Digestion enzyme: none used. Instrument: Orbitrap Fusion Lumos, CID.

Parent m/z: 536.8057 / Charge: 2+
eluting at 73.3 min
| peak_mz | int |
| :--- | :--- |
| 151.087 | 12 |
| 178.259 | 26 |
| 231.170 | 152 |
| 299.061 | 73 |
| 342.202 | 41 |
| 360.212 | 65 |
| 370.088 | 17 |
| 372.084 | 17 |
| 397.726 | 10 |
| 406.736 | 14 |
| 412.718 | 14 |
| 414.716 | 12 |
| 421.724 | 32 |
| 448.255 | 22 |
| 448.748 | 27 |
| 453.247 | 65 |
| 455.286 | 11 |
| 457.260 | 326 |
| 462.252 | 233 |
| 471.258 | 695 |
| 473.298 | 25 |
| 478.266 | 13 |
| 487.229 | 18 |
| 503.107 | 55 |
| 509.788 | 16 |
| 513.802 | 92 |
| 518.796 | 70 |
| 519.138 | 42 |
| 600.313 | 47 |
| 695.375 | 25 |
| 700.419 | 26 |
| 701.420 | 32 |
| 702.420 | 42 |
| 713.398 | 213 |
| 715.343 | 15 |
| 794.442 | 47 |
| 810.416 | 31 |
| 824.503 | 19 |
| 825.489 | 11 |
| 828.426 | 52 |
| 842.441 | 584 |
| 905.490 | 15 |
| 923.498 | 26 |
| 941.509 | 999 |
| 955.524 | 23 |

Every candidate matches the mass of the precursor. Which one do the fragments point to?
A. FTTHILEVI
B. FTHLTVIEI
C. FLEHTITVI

Choice A (FTTHILEVI). Matching the b and y ions to the spectrum gives 10 for A, 6 for B and 7 for C.

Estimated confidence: almost certain
Fragment assignments: y2 +VI = 231.17, y3 +E = 360.21, y4 +L = 473.30, b4 = 487.23, b5 +I = 600.31, b6 +L = 713.40, b7 +E = 842.44, b7²⁺ = 421.72, b8 +V = 941.51, b8²⁺ = 471.26, y3-H2O = 342.20, y4-H2O = 455.29, b7-H2O²⁺ = 412.72, b8-H2O = 923.50, b8-H2O²⁺ = 462.25, internal TTHI = 453.25